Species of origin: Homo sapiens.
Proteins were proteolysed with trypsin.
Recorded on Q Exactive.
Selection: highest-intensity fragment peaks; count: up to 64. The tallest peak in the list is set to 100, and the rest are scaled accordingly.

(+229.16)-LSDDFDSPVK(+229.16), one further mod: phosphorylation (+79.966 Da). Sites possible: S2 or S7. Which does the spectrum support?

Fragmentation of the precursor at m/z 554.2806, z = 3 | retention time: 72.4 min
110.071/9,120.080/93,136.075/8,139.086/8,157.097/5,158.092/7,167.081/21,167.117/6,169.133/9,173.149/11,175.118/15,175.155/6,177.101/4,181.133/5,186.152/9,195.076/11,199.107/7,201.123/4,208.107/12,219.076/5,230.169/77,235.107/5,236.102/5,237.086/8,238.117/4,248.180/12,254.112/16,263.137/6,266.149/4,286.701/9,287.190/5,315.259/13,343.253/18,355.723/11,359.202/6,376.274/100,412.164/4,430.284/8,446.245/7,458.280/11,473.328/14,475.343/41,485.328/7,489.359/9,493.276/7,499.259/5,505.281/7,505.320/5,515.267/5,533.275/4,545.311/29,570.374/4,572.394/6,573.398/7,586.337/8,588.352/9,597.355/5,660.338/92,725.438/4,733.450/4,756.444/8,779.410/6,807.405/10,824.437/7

(+229.16)-LSDDFDS(+79.97)PVK(+229.16), with S7 as the site. On the basis of b3 at 545.311, b4 at 660.338 and b5 at 807.405, the site that fits is S7, not S2.

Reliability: very strong
Assignments: 376.274: y1, 475.343: y2, 572.394: y3, 286.701: y3++, 343.253: b1, 430.284: b2, 545.311: b3, 660.338: b4, 807.405: b5, 756.444: y5-H3PO4, 315.259: a1, 779.410: a5, 120.080: Imm-F, 230.169: whole tag